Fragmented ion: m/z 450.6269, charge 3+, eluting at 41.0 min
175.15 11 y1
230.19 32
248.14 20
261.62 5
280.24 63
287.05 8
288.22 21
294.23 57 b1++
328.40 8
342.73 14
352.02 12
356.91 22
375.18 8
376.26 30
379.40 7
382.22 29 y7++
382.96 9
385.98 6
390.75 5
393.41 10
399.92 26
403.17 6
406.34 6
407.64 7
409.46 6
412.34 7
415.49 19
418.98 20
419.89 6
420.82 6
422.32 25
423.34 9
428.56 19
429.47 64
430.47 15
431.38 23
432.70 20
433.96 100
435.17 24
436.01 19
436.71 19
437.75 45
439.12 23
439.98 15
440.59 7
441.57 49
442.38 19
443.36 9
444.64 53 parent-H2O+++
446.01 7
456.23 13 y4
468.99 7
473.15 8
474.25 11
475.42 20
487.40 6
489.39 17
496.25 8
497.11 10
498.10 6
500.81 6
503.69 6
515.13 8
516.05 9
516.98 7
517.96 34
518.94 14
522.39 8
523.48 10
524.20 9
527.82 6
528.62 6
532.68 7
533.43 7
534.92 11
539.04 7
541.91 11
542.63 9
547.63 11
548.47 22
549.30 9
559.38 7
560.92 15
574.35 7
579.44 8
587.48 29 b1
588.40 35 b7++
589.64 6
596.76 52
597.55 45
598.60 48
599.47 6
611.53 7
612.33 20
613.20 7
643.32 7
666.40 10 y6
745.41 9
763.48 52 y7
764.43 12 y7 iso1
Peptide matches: {"[TMT6plex]-K[TMT6plex]PPLPPSR": "90%"}
Elemental formula: C57[13C]8H110N14[15N]2O14
Matched intensity: 17%
Protein match: NHS-like protein 1 (NHSL1, Q5SYE7)
Position in protein: 674-681
Taxon: Homo sapiens
Observed mass: 1348.859 Da
Residues the ladder does not order: P3-L4, P5-S7

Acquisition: Organism(s): Homo sapiens. Recorded for this sample: fraction: 18. Proteolysis was carried out with trypsin. Acquisition details: instrument Orbitrap Fusion Lumos, fragmentation CID. Fragment m/z values are accurate only to about 0.5.